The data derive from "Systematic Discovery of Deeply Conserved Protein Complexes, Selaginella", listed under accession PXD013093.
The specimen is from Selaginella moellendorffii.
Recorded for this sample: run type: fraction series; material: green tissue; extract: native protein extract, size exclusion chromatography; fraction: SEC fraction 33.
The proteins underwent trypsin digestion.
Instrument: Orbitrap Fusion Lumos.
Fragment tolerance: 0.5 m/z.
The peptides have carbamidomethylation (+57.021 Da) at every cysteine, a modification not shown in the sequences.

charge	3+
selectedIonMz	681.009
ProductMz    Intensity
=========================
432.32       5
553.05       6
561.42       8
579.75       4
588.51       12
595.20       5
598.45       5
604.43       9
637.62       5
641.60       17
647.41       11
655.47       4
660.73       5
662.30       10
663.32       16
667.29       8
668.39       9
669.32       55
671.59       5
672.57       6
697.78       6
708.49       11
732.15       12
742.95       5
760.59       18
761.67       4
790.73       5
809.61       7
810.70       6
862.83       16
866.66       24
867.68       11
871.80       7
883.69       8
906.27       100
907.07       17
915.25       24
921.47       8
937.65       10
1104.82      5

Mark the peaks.
432.32 y(4) | 561.42 y(5) +E | 708.49 y(6) +F | 809.61 y(7) +T | 866.66 y(8) +G | 937.65 y(9) +A | 641.60 y(12)++ +SQE | 871.80 y(16)++ | 915.25 y(17)++ +S | 647.41 b(6) | 760.59 b(7) +L | 1104.82 b(10) +SQE | 553.05 b(10)++ | 588.51 b(11)++ +A | 883.69 b(17)++ | 906.27 y(17)-H2O++ | 732.15 b(14)-H2O++ | 761.67 b(7) M+1 | 867.68 y(8) M+1

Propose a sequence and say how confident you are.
{"IVSPSYLSQEAGTFEGVEK": 0.99}

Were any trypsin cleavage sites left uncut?
Zero.

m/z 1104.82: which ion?
m/z 1104.82: b(10), the first 10 residues (IVSPSYLSQE), charge 1+.